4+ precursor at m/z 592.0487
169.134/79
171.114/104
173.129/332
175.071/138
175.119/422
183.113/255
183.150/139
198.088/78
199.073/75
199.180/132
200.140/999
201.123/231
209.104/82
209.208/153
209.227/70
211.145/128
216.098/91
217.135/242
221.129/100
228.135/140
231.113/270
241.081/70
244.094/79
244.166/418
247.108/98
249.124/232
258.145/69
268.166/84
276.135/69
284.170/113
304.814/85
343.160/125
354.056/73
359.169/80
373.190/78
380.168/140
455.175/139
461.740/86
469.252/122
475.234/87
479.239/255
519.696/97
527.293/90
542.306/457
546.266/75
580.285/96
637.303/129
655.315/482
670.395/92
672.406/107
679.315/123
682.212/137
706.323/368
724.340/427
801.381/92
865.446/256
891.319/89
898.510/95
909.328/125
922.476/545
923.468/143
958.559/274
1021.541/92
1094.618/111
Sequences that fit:
* (cam)-GQHVTGSPFQFTVGPLGEGGAHK (uncertain)
* GQH(cam)VTGSPFQFTVGPLGEGGAHK (outside chance)
Peak annotations for the leading candidate:
b4-H2O++: 231.113
internal-GEG: 244.094
internal-VTG: 258.145
internal-GPL: 268.166
y2: 284.170
internal-TGSP: 343.160
internal-PFQ: 373.190
b3: 380.168
y10++: 461.740
y5: 469.252
b4: 479.239
b5: 580.285
b6: 637.303
y7: 655.315
b7-H2O: 706.323
b7: 724.340
y9: 865.446
y10: 922.476
y11: 1021.541

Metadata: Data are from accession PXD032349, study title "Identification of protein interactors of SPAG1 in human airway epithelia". The sample comes from Homo sapiens. The peptides come from proteins digested with trypsin. The instrument in this experiment was Q Exactive HF; ions were fragmented by HCD.